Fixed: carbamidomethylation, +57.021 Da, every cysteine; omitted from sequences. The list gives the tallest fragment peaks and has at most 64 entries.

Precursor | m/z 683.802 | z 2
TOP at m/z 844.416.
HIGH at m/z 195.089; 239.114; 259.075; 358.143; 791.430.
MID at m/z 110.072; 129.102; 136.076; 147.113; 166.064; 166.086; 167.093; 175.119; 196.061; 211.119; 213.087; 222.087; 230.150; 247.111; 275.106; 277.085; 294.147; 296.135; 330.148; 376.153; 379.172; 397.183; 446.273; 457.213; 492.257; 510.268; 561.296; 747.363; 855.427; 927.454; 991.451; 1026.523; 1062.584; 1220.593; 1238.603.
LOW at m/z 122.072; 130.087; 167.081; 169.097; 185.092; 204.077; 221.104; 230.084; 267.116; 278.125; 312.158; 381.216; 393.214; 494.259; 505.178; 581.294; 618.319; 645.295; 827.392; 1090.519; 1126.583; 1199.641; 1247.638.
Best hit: EM(ox)VM(ox)PGEDASLR
Certainty: firm, 99%
Could also be: none in contention
Modified residues: oxidation on M2 and oxidation on M4
Calculated monoisotopic mass: 1365.5905 Da
Explained intensity: 44%
Cleavages seen: 7 of 11
Neutral mass: 1365.589 Da
Residues whose order the peaks leave open: E1-M2, G6-E7, A9-L11
Ion assignments: y1 175.12 | b2-CH4SO 213.09 | b2-H2O 259.08 | b2 277.09 | b3-H2O 358.14 | b3 376.15 | y4 446.27 | b4-H2O 505.18 | y5 561.30 | y7 747.36 | y8-NH3 827.39 | y8 844.42 | y9-CH4SO 927.45 | y9 991.45 | y10-CH4SO 1026.52 | y10 1090.52

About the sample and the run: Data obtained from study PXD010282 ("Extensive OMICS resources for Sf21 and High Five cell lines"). Species in the dataset: Spodoptera frugiperda and Trichoplusia ni. Recorded for this sample: strain: Sf21; material: cells; extract: tryptic peptides, high pH reversed-phase prefractionated; method: MaxQuant Andromeda peak list, HCD FTMS. Protein cleavage by trypsin. Processing: isotope clusters collapsed and converted to charge 1; other peaks left as measured.